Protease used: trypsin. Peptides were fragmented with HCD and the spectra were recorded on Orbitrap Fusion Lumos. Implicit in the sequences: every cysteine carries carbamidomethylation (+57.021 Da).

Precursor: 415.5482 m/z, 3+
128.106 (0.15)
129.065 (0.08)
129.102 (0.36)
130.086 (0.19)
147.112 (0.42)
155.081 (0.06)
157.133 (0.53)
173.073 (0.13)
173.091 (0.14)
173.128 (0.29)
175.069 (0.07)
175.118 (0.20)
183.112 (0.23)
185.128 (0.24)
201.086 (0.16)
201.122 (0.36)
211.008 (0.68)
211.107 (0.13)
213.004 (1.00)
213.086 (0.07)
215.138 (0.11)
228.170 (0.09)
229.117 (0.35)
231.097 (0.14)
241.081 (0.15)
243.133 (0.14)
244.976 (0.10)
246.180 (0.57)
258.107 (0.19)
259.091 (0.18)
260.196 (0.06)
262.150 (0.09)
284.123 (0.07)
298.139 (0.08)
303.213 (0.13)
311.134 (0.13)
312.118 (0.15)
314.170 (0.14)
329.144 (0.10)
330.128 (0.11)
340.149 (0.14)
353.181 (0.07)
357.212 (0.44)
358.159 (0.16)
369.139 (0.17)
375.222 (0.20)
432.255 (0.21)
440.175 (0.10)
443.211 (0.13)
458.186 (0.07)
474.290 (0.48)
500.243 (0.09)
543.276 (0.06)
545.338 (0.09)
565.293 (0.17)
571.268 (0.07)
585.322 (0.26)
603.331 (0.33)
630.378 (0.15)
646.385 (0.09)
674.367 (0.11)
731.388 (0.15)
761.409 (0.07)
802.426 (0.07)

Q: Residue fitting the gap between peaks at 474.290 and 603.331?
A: Between the peaks lies a gap of 129.041, matching glutamate (E), for which the residue mass is 129.043.

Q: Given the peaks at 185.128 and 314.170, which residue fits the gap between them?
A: The gap is 129.042, which matches glutamate (E), residue mass 129.043.

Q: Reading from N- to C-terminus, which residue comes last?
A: Lysine [K].

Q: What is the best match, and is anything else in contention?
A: ALEEAGAEVEVK (99%)

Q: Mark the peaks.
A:
y1-H2O+	129.102
y1-NH3+	130.086
y1+	147.112
a2+	157.133
b2+	185.128
y2-H2O+	228.170
y2+	246.180
EAG internal	258.107
EEA-H2O internal	312.118
b3+	314.170
EAGA internal	329.144
EEA internal	330.128
EVE-H2O internal	340.149
y3-H2O+	357.212
EVE internal	358.159
y3+	375.222
b4+	443.211
y4+	474.290
a6+	543.276
b6+	571.268
y5-H2O+	585.322
y5+	603.331
y6+	674.367
y7+	731.388
y8+	802.426

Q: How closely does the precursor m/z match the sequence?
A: We calculate m/z 415.5505, so the error is -5.5 ppm.

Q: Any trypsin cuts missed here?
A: Zero missed sites.